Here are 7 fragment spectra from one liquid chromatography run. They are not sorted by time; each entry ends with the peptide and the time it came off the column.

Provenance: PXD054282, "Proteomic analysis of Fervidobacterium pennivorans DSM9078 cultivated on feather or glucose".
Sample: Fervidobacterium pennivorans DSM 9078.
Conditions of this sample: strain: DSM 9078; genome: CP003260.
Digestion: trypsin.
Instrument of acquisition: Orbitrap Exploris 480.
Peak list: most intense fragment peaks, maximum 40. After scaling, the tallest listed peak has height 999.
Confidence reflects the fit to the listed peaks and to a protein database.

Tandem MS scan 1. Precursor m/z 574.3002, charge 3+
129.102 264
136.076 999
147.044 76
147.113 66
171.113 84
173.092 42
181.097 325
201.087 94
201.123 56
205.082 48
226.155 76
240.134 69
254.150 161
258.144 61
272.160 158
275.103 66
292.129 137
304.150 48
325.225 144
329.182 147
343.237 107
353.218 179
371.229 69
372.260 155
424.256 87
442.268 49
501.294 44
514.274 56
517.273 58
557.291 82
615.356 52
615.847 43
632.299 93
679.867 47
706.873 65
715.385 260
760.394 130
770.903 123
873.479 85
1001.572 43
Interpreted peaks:
147.113: y1 +K
517.273: y4 +QNQ
632.299: y5 +D
760.394: y6 +K
873.479: y7 +I
1001.572: y8 +K
501.294: y8++
679.867: y11++ +ELD
715.385: y12++ +A
292.129: b2 +YQ
129.102: y1-H2O
258.144: y2-NH3
706.873: y12-NH3++
770.903: y13-NH3++
275.103: b2-NH3
173.092: AE-CO internal
201.087: AE internal
136.076: immonium Y
Interpretation: YQAELDKIKDQNQK (near certain)
RT: 23.8 min

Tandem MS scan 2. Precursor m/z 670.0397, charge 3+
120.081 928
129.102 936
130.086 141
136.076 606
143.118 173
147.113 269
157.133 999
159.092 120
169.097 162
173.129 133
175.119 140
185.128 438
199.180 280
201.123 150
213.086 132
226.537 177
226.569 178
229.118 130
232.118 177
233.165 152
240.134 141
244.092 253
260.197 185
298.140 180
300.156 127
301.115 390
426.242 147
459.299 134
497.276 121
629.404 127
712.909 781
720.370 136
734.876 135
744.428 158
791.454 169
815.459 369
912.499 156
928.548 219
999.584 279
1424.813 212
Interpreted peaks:
147.113: y1 +K
260.197: y2 +I
459.299: y4 +AQ
629.404: y6 +AV
744.428: y7 +D
815.459: y8 +A
928.548: y9 +L
999.584: y10 +A
1424.813: y14
712.909: y14++
912.499: y18++
185.128: b2 +AL
300.156: b3 +D
129.102: y1-H2O
130.086: y1-NH3
157.133: a2
169.097: PA internal
201.123: LD-CO internal
229.118: LD internal
244.092: DQ internal
298.140: PAE internal
301.115: DQG internal
497.276: PAEKA internal
Interpretation: ALDQGVPAEKALADAVAQIK (near certain)
RT: 83.6 min

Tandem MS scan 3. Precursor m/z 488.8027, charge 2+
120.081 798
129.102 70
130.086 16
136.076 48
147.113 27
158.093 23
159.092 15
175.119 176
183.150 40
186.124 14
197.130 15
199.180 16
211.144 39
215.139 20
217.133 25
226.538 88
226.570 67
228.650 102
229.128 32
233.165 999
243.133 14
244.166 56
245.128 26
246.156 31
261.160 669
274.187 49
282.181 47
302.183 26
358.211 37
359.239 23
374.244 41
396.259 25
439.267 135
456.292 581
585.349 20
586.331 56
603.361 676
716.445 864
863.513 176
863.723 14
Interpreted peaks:
175.119: y1 +R
246.156: y2 +A
359.239: y3 +L
456.292: y4 +P
228.650: y4++
603.361: y5 +F
302.183: y5++
716.445: y6 +I
863.513: y7 +F
261.160: b2 +LF
374.244: b3 +I
158.093: y1-NH3
229.128: y2-NH3
439.267: y4-NH3
586.331: y5-NH3
233.165: a2
183.150: PL-CO internal
211.144: PL internal
217.133: FP-CO internal
245.128: FP internal
282.181: PLA internal
358.211: IFP internal
120.081: immonium F
Interpretation: LFIFPLAR (near certain)
RT: 90.9 min

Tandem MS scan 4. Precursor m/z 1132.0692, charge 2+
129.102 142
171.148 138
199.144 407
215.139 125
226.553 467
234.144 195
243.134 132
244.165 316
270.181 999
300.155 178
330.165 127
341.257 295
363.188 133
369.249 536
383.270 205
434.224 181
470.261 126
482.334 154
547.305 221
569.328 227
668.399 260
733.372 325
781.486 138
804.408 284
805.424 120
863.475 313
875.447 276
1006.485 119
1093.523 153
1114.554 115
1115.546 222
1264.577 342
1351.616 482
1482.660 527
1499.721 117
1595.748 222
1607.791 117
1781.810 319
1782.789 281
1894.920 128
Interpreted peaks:
234.144: y2 +SK
363.188: y3 +E
434.224: y4 +A
547.305: y5 +L
733.372: y7 +GE
804.408: y8 +A
875.447: y9 +A
1006.485: y10 +M
1093.523: y11 +S
1264.577: y13 +GN
1351.616: y14 +S
1482.660: y15 +M
1595.748: y16 +I
1781.810: y18 +GE
199.144: b2 +VV
270.181: b3 +A
369.249: b4 +V
482.334: b5 +I
668.399: b7 +GE
781.486: b8 +I
129.102: y1-H2O
171.148: a2
341.257: a4
215.139: EI-CO internal
243.134: EI internal
300.155: IGE internal
Interpretation: VVAVIGEIMSGNSMAAGELAESK (near certain)
RT: 91.6 min

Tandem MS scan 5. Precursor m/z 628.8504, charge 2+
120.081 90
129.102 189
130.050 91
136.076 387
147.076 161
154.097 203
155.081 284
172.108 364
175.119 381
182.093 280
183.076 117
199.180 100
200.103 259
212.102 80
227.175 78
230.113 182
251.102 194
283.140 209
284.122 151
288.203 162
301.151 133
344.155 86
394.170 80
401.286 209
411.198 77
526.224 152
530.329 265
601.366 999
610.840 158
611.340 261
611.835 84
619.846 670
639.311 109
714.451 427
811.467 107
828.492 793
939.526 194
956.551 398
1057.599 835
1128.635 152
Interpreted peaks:
175.119: y1 +R
288.203: y2 +L
401.286: y3 +I
530.329: y4 +E
601.366: y5 +A
714.451: y6 +I
828.492: y7 +N
956.551: y8 +Q
1057.599: y9 +T
1128.635: y10 +A
200.103: b2 +QA
301.151: b3 +T
811.467: y7-NH3
939.526: y8-NH3
182.093: b2-H2O
183.076: b2-NH3
283.140: b3-H2O
284.122: b3-NH3
411.198: b4-H2O
526.224: b5-NH3
639.311: b6-NH3
172.108: a2
619.846: p-H2O++
199.180: IL-CO internal
212.102: TQ-H2O internal
227.175: IL internal
230.113: TQ internal
344.155: TQN internal
Interpretation: QATQNIAEILR (near certain)
RT: 59.5 min

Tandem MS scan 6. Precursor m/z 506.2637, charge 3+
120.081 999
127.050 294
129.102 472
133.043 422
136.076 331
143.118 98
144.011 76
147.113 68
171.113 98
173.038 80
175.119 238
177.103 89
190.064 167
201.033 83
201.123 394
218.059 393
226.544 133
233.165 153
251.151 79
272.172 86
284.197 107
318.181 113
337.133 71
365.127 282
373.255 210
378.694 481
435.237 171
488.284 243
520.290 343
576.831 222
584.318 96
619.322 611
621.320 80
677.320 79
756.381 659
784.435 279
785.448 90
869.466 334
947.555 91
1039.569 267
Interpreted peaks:
175.119: y1 +R
373.255: y3 +VV
488.284: y4 +D
619.322: y5 +M
756.381: y6 +H
378.694: y6++
869.466: y7 +L
435.237: y7++
1039.569: y9 +GL
520.290: y9++
576.831: y10++ +L
218.059: b2 +C(+57.02)G
365.127: b3 +F
133.043: a1
190.064: a2
337.133: a3
143.118: LG-CO internal
171.113: LG internal
251.151: LH internal
284.197: LGL internal
318.181: GFL internal
120.081: immonium F
Interpretation: C(+57.02)GFLGLLHMDVVR (near certain)
RT: 86.8 min

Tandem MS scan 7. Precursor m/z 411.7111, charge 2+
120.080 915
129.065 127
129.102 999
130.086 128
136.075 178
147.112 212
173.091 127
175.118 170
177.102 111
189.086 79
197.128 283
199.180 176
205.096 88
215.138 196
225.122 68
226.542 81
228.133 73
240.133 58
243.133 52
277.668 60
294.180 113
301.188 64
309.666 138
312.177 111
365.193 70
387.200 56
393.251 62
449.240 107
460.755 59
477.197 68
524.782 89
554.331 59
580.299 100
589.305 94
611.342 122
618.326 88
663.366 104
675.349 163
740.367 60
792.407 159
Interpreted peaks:
147.112: y1 +K
618.326: y5
309.666: y5++
675.349: y6 +G
205.096: b2 +FG
129.102: y1-H2O
130.086: y1-NH3
554.331: y5-CH4SO
277.668: y5-CH4SO++
177.102: a2
120.080: immonium F
Interpretation: FGPM(+15.99)VQK (very likely)
RT: 30.3 min